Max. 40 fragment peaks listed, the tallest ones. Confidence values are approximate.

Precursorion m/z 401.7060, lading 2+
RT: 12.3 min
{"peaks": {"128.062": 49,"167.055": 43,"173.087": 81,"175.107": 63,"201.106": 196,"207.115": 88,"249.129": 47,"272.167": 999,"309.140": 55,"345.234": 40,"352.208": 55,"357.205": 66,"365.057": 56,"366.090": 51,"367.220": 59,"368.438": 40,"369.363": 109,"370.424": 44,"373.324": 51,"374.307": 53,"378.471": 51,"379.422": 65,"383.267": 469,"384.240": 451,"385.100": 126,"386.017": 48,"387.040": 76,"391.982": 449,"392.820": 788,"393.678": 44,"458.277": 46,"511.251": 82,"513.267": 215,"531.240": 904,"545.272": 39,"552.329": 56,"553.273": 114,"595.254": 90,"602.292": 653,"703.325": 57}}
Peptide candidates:
  VTGSADPR (0.99)
PTMs: none; Chemical formula: C32H55N11O13; Calculated monoisotopic mass: 801.3981 Da; Error: -0.8 ppm; Share of listed intensity explained: 38%; Bonds covered: 4 of 7; Protein: Phosphoribosylformylglycinamidine synthase (purL, Q18CW3); Residues: 370-377; Protein's organism: Clostridioides difficile; Precursor neutral mass: 801.397 Da
Assignments: {"272.167": "y_2", "531.240": "b_6", "545.272": "y_5", "602.292": "y_6", "703.325": "y_7"}

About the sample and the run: Sample origin: Clostridioides difficile 630. The study establishes 15N metabolic labeling for relative protein quantification in Clostridioides difficile 630Δerm. Cytosolic proteomes of cells grown in complex medium (BHI) and two minimal media (CDMM, CDCM), harvested in late exponential and early stationary phase in biological triplicates, were spiked with a 15N-labelled heavy standard and compared with label-free quantification (NSAF, LFQ). Experimental condition: strain: 630Δerm; material: cells; extract: cytosolic protein fraction; medium: brain heart infusion (BHI) complex medium; time: late exponential phase; internal standard: 15N-labelled cells grown on 15N-CDCM. The proteins were cleaved with trypsin. Recorded with CID fragmentation (instrument: LTQ Orbitrap Velos).